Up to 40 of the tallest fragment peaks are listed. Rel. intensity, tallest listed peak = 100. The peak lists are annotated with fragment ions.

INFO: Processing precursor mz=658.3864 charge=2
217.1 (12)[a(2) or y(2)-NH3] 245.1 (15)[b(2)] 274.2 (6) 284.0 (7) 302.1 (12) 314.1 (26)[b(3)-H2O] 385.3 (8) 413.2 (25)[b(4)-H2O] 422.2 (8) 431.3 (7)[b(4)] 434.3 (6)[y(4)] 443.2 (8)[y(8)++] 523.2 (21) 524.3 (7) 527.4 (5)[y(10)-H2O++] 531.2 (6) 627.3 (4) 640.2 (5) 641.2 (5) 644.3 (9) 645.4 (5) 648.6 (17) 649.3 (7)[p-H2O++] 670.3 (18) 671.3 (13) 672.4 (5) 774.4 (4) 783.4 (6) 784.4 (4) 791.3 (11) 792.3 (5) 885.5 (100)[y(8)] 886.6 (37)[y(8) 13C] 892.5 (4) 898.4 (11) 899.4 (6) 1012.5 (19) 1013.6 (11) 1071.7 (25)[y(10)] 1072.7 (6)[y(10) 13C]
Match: MLSVPQLLTVSK 0.90
PTMs: none
Elemental formula: C59H106N14O17S
Theoretical neutral mass: 1314.7581 Da
Error: +0.1 ppm
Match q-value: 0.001
Taxon: Trypanosoma brucei
Neutral mass: 1314.758 Da

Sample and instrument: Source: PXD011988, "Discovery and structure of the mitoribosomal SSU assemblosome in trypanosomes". Sample organism: Trypanosoma brucei brucei TREU927. Experimental condition: strain: TREU927; material: affinity-purified mitoribosomal small subunit assembly intermediate. The protease used was trypsin. MS used: LTQ Orbitrap Elite. Fragment tolerance: 0.5 m/z.